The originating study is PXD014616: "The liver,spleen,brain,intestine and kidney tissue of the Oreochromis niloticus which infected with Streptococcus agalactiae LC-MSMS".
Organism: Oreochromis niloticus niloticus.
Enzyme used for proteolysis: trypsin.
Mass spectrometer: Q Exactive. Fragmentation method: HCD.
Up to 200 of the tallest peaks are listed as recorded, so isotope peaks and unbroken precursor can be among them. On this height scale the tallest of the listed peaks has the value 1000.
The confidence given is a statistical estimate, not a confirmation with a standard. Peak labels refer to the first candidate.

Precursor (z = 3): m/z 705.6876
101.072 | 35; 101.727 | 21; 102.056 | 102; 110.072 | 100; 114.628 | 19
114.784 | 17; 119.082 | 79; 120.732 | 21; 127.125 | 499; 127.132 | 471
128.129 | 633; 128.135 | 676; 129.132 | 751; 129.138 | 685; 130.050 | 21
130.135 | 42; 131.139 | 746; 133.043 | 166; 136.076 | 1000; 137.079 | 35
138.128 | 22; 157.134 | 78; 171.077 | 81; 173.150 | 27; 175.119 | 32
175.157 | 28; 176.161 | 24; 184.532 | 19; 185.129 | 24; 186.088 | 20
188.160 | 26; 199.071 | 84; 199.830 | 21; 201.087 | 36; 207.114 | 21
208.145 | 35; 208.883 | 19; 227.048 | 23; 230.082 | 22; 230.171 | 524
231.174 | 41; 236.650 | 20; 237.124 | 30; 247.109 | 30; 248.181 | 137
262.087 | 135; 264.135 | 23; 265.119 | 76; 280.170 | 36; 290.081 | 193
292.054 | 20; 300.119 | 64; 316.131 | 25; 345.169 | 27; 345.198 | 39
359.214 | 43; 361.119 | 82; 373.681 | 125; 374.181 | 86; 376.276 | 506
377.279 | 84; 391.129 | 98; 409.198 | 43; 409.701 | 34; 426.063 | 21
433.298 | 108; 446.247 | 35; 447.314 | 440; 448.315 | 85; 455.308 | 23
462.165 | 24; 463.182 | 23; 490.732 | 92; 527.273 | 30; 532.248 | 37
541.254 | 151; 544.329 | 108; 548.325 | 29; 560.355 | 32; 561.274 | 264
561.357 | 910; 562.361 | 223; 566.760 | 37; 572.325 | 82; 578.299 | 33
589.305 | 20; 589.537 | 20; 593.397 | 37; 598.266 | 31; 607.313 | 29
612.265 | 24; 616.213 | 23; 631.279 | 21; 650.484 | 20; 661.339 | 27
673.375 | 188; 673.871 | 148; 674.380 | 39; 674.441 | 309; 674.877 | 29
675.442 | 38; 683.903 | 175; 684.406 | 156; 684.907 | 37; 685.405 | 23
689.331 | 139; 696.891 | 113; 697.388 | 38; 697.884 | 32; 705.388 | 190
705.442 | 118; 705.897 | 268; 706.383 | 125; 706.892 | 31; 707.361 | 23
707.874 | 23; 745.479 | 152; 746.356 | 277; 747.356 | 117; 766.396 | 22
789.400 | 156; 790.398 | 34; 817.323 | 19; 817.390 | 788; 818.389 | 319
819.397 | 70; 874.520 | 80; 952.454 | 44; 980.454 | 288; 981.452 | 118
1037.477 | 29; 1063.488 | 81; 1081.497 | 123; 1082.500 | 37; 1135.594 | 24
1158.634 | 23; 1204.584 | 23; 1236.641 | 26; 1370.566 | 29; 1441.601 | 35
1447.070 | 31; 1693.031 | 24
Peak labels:
ion	m/z
y1 +K(+229.16)	376.276
y2 +A	447.314
y3 +N	561.357
y4 +I	674.441
y5 +A	745.479
y6 +E	874.520
y8 +TC(+57.02)	1135.594
b1 +(+229.16)-E	359.214
b2 +S	446.247
b3 +D	561.274
b4 +Q	689.331
b5 +G	746.356
b6 +A	817.390
b7 +Y	980.454
b8 +T	1081.497
b10 +C(+57.02)E	1370.566
b11 +A	1441.601
y3-NH3	544.329
b8-H2O	1063.488
a4	661.339
a6	789.400
a7	952.454
int AI-CO	157.134
int AI	185.129
int QG	186.088
int EA	201.087
int YT-CO	237.124
int YT-H2O	247.109
int TC(+57.02)	262.087
int YT	265.119
int C(+57.02)E	290.081
int C(+57.02)EA	361.119
int TC(+57.02)E	391.129
int TC(+57.02)EA	462.165
Imm-Q	101.072
Imm-E	102.056
Imm-C(cam)	133.043
Imm-Y	136.076
whole tag	230.171
reporter	127.125
reporter	127.132
reporter	128.129
reporter	128.135
reporter	129.132
reporter	129.138
reporter	130.135
reporter	131.139
Imm-Y isotope	137.079
whole tag isotope	231.174
y1 isotope	377.279
y2 isotope	448.315
y3 isotope	562.361
y4 isotope	675.442
b5 isotope	747.356
a6 isotope	790.398
b6 isotope	818.389
b6 2nd isotope	819.397
b7 isotope	981.452
b8 isotope	1082.500
Proposed sequence: (+229.16)-ESDQGAYTC(+57.02)EAINAK(+229.16)
Reliability: 0.99
Molecular formula: C83[13C]8H145N21[15N]2O32S
Calculated monoisotopic mass: 2114.0356 Da
Mass error: +2.5 ppm
Share of listed intensity explained: 75%
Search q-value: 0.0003
From protein: Heparan sulfate proteoglycan 2 (HSPG2, A0A669DVJ5)
Taxon: Oreochromis niloticus
Measured neutral mass: 2114.041 Da
Order taken from the database: none